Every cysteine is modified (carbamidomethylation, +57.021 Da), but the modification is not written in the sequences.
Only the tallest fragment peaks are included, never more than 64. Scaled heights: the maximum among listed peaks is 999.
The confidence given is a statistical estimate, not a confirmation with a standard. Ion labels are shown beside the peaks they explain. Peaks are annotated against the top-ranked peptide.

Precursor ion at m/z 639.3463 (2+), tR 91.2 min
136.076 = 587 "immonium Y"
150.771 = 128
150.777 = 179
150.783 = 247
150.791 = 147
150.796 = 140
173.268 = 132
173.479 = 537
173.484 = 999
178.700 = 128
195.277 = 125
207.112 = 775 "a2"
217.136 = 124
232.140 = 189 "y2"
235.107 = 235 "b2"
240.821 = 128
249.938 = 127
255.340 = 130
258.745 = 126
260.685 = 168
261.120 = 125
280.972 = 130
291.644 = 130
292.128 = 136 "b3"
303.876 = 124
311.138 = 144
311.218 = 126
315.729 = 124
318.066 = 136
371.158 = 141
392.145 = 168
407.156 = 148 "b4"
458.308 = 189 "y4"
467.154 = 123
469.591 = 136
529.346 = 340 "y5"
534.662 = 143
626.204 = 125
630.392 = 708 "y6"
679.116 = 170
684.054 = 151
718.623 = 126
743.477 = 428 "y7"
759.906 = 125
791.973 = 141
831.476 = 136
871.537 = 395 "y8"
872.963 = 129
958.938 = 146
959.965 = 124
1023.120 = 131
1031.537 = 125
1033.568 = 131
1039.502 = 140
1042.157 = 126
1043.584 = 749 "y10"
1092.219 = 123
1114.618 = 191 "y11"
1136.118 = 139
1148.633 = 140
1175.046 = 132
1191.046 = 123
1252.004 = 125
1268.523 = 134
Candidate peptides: {"YAGDQLTALIGR": "99%"}
Elemental formula: C56H92N16O18
Precursor error: +0.4 ppm
Protein match: Uncharacterized protein (CHLRE_08g366150v5, A0A2K3DGW4)
Protein's organism: Chlamydomonas reinhardtii
Precursor neutral mass: 1276.678 Da
Stretches of unproven order: G11-R12

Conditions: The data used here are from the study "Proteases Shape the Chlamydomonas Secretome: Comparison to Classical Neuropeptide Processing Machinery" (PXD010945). Sample source (organism): Chlamydomonas reinhardtii. Experimental condition: material: soluble secretome of mating gametes; extract: SDS-PAGE gel slice, tryptic digest. Proteins were cut into peptides with trypsin. Spectra from Orbitrap Fusion, fragmentation method HCD.